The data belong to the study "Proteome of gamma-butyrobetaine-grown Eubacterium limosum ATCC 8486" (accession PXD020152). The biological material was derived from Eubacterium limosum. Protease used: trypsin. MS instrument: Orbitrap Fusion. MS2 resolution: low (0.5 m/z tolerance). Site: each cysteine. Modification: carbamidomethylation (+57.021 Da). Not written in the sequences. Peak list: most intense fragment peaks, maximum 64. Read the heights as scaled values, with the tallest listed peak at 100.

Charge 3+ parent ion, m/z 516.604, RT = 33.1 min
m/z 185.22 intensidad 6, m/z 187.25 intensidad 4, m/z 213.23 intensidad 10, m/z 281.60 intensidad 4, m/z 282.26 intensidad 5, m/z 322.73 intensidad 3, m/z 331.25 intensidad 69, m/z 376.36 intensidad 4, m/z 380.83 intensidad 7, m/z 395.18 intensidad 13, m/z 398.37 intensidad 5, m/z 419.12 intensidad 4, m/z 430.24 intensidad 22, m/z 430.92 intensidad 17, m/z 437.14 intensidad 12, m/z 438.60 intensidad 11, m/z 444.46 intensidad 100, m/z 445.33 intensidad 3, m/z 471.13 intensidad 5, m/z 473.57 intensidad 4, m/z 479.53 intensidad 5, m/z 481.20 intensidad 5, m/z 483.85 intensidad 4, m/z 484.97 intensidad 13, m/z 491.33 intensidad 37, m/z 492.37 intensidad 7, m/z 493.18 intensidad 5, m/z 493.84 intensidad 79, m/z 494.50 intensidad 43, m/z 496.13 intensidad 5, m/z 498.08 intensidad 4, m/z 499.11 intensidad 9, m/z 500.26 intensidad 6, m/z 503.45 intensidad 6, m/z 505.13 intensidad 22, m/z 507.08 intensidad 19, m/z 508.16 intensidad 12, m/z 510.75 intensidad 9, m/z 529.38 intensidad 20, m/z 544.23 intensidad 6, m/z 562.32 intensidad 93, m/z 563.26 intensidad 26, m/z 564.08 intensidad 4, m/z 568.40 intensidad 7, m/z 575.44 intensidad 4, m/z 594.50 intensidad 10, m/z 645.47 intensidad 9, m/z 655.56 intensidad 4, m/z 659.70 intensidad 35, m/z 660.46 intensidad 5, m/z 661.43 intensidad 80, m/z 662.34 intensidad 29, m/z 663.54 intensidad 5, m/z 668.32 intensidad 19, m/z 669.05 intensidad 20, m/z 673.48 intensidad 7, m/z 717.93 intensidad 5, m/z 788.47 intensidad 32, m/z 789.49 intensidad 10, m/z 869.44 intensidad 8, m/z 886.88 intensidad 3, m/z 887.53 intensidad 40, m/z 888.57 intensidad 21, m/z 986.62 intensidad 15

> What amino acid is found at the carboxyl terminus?
Lysine, i.e. K.

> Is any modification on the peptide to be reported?
No.

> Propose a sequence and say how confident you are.
  LVSLMEDVVADTQK (prob. 0.99)

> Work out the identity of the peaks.
b8²⁺ (444.46), y5 (562.32), y6 (661.43), b9²⁺ (493.84), y6²⁺ (331.25), b8 (887.53), y4 (491.33), b7 (788.47), y6 iso1 (662.34), y5 iso1 (563.26), b8 iso1 (888.57), b10²⁺ (529.38), y12²⁺ (668.32), b9 (986.62), b9-H2O²⁺ (484.97), y8²⁺ (438.60), b7 iso1 (789.49), b2 (213.23), parent-H2O³⁺ (510.75), a6 (645.47), y4 iso1 (492.37), y7²⁺ (380.83), b6 (673.48), y10²⁺ (568.40), a2 (185.22), y13²⁺ (717.93), y3 (376.36)

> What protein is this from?
Sn-glycerol-1-phosphate dehydrogenase (PTZ04_00180, A0ABT5UIC9), residues 384 to 397 (other genes whose proteins hold it: 2).